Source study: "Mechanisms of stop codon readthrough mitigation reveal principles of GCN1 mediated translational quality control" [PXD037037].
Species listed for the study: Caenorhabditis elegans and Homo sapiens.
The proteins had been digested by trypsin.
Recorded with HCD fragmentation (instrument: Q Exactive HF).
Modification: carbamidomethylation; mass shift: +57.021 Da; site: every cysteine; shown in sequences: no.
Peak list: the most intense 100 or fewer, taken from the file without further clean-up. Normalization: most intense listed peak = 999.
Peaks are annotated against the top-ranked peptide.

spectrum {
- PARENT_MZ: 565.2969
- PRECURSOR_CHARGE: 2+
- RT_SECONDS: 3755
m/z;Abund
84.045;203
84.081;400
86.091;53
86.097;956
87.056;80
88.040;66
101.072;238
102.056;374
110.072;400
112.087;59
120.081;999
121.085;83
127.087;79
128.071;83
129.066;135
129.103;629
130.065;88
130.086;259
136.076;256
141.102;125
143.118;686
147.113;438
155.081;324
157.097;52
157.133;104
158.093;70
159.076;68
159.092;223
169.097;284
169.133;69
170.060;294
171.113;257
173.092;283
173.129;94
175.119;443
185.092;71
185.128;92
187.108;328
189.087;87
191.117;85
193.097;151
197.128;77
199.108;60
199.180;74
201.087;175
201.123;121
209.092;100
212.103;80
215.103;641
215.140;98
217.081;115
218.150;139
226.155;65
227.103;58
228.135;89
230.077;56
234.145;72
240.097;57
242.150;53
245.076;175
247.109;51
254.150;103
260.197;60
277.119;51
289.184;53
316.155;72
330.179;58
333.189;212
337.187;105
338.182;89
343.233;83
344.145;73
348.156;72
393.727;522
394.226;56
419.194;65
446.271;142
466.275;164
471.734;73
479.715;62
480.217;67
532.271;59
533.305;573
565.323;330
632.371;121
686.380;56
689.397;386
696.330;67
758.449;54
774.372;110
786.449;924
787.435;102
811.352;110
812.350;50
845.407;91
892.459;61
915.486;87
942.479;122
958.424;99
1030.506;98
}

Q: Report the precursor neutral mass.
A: It comes to 1128.579 Da, via (m/z − 1.00728) × 2.

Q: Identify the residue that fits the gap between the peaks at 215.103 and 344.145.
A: Taking the difference yields 129.042, in agreement with glutamate (E), residue mass 129.043.

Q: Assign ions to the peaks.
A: [(86.10, "immonium L/I"), (786.45, "y8+"), (215.10, "b2+"), (533.31, "y5+"), (393.73, "y8++"), (175.12, "y1+"), (689.40, "y7+"), (102.06, "immonium E"), (187.11, "a2+"), (333.19, "y3+"), (84.05, "immonium E-H2O"), (446.27, "y4+"), (632.37, "y6+"), (254.15, "internal PGV"), (1030.51, "y10+"), (915.49, "y9+"), (344.15, "b3+"), (316.16, "a3+"), (158.09, "y1-NH3+"), (88.04, "immonium D"), (112.09, "immonium R-NH3"), (394.23, "y8++ iso1")]

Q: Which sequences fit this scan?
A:
#1 VDEPGVSIGTR 99%

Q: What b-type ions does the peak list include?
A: b2 and b3.